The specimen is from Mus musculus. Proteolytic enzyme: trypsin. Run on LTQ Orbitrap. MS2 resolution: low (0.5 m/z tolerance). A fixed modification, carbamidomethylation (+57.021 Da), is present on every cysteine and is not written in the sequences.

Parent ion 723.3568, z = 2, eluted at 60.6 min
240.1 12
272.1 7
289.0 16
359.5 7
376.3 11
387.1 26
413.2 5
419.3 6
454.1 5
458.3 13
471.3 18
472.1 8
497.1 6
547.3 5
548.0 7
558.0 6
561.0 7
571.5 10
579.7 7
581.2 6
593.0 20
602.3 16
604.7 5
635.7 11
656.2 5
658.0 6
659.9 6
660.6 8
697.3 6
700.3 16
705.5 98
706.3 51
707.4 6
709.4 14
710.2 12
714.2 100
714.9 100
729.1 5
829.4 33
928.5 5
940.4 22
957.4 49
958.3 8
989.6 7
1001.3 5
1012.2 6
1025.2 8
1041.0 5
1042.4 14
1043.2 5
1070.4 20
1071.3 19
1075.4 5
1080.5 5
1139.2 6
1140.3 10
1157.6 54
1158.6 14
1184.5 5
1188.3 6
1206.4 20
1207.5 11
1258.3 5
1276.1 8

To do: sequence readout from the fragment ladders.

Precursor at m/z 723.3568 and 2+, hence neutral mass 1444.699 Da.

Take water plus a proton (19.018) as the start and read the y series from the C-terminus:
y ion 240.1: +221.1 = a gap, left open
y ion 387.1: +147.0 = F
y ion 458.3: +71.2 = A
y ion 571.5: +113.2 = L/I
y ion 700.3: +128.8 = E
y ion 829.4: +129.1 = E
y ion 957.4: +128.0 = K/Q
y ion 1070.4: +113.0 = L/I
y ion 1157.6: +87.2 = S
Gap from the last y ion to MH+: 288.1 = a gap that could be C(+57.02) + K/Q

b ions: N-terminus first, starting mass one proton (1.007):
b2 289.0: +288.0 = a gap that could be C(+57.02) + K/Q
b3 376.3: +87.3 = S
b ion 1206.4: +830.1 = a gap, left open
Whole peptide (MH+, less water) minus the last b ion: 221.3 = a gap, left open

Together the steps give [288.0 Da]SL(K/Q)EELAF[221.1 Da], with each open stretch written as its mass. L is written for L/I.

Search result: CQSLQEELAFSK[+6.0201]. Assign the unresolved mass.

C[+57.0215]Q accounts for the 288.0 gap (calc. 288.089).
SK[+6.0201] accounts for the 221.1 gap (calc. 221.147).
Peptide mass: 1444.696 Da (calculated).

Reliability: 0.99
Peak annotations: 240.1 y2, 387.1 y3, 458.3 y4, 571.5 y5, 700.3 y6, 829.4 y7, 957.4 y8, 1070.4 y9, 1157.6 y10, 289.0 b2, 376.3 b3, 1206.4 b10, 940.4 y8-NH3, 272.1 b2-NH3, 471.3 b4-H2O, 729.1 b6-NH3, 1042.4 b9-NH3, 714.2 parent-H2O++, 958.3 y8 isotope, 1043.2 b9-NH3 isotope, 1158.6 y10 isotope, 1207.5 b10 isotope